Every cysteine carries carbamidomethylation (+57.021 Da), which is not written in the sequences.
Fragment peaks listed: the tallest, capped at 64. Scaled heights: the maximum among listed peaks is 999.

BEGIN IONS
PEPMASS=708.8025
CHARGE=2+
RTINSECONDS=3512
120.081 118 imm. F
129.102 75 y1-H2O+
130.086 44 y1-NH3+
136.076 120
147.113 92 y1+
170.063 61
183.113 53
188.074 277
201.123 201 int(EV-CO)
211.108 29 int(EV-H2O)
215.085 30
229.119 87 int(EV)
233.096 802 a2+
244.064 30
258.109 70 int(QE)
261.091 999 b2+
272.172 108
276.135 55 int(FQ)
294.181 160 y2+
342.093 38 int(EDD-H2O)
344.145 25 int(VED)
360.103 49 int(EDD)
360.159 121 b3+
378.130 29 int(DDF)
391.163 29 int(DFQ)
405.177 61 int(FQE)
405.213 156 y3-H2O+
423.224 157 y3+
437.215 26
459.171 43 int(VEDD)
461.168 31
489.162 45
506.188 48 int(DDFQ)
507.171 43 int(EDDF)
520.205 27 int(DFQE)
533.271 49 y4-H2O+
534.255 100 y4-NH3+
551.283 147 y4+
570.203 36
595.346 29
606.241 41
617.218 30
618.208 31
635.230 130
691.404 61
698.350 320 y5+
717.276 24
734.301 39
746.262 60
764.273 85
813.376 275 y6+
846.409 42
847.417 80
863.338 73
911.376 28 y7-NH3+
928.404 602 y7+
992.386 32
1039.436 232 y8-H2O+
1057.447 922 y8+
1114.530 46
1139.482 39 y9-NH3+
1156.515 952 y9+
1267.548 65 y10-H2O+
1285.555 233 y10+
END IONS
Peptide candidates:
1) MEVEDDFQEFK (0.99)
Molecular formula: C62H89N13O23S; Monoisotopic mass: 1415.5915 Da; Intensity explained: 82%; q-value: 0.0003; Stretches of unproven order: none

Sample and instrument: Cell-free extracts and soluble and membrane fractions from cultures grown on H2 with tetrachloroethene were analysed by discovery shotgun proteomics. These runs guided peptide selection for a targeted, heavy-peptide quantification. Proteins were cut into peptides with trypsin. Instrument: Orbitrap Exploris 480.